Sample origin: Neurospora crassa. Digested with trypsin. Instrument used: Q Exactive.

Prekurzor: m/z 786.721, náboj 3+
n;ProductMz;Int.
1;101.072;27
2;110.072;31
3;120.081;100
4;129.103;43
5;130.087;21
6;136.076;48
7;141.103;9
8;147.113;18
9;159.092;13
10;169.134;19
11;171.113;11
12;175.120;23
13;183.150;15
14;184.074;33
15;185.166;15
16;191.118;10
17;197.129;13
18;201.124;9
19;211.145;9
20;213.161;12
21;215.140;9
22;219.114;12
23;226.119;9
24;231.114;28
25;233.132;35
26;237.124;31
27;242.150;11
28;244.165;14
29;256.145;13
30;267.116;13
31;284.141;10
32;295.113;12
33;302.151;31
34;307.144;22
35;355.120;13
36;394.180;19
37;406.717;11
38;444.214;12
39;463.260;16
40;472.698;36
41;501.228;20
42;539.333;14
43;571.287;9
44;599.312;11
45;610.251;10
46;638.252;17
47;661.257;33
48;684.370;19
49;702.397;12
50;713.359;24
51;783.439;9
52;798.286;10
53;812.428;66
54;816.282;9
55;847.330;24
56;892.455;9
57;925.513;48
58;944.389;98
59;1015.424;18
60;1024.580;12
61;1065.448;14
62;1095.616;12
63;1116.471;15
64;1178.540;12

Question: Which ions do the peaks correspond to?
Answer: 147.113: y1 | 307.144: y2 | 501.228: y4 | 661.257: y5 | 847.330: y6 | 944.389: y7 | 472.698: y7++ | 1015.424: y8 | 1116.471: y9 | 242.150: b3 | 599.312: b7 | 713.359: b8 | 812.428: b9 | 406.717: b9++ | 925.513: b10 | 463.260: b10++ | 1024.580: b11 | 1095.616: b12 | 129.103: y1-H2O | 130.087: y1-NH3 | 101.072: a2 | 171.113: internal IG | 185.166: internal VL-CO | 191.118: internal AF-CO | 213.161: internal VL | 219.114: internal AF | 256.145: internal PW-CO | 284.141: internal PW | 355.120: internal C[Carbamidomethyl]GH | 638.252: internal PWC[Carbamidomethyl]GH | 798.286: internal PWC[Carbamidomethyl]GHC[Carbamidomethyl] | 110.072: immonium H | 120.081: immonium F | 159.092: immonium W

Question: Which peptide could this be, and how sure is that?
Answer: GAIGGDKNVLVAFTAPWC[Carbamidomethyl]GHC[Carbamidomethyl]K
Estimated probability: 99%
Also possible: none found

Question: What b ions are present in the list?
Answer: b3, b7, b8, b9, b10, b11 and b12.

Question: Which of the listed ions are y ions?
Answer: y1, y2, y4, y5, y6, y7, y8 and y9.

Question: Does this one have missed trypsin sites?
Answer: Missed sites: 1, after K7.